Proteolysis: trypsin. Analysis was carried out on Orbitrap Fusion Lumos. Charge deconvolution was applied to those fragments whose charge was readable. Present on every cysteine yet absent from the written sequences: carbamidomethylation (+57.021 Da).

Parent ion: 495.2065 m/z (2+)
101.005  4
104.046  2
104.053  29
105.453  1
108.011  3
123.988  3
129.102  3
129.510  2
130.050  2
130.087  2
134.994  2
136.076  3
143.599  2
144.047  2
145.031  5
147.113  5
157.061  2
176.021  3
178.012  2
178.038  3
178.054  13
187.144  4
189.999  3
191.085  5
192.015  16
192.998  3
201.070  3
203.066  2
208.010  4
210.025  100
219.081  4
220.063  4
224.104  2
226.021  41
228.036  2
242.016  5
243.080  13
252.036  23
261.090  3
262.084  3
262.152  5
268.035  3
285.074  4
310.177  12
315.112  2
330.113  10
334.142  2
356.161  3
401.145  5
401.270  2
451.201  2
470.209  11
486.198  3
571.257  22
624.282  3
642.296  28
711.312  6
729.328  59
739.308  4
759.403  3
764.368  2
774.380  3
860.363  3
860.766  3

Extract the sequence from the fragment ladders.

The precursor ion (m/z 495.2065, charge 2+) has a neutral mass of 988.398 Da.

Reading the y ions from the C-terminus, with water plus a proton (19.018) as the start:
y1 147.113: +128.095 = K
y2 310.177: +163.064 = Y
y3 470.209: +160.032 = C(+57.02)
y4 571.257: +101.048 = T
y5 642.296: +71.039 = A
y6 729.328: +87.032 = S
y7 860.363: +131.035 = M
Beyond the last y ion, up to the whole peptide (MH+): 129.04 = tentatively E

Stepping through the b ions from the N-terminus, beginning from a proton (1.007):
b1 130.050: +129.043 = tentatively E
b2 261.090: +131.040 = M

Reading, N- to C-terminus: <129.043>MSATCYK (unresolved stretches are given as masses).

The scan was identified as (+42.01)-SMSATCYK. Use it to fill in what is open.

(+42.01)-S accounts for the 129.043 gap (calc. 129.043).
Peptide mass: 988.399 Da (calculated).

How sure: firm, 99%
Fragment matches:
147.113 y1
310.177 y2
470.209 y3
571.257 y4
642.296 y5
729.328 y6
860.363 y7
130.050 b1
261.090 b2
129.102 y1-H2O
130.087 y1-NH3
624.282 y5-H2O
711.312 y6-H2O
356.161 y6-H2O^2
243.080 b2-H2O
330.113 b3-H2O
401.145 b4-H2O
486.198 p-H2O^2
191.085 int. MS-CO
201.070 int. MS-H2O
219.081 int. MS
262.084 int. TC
104.053 M immonium
136.076 Y immonium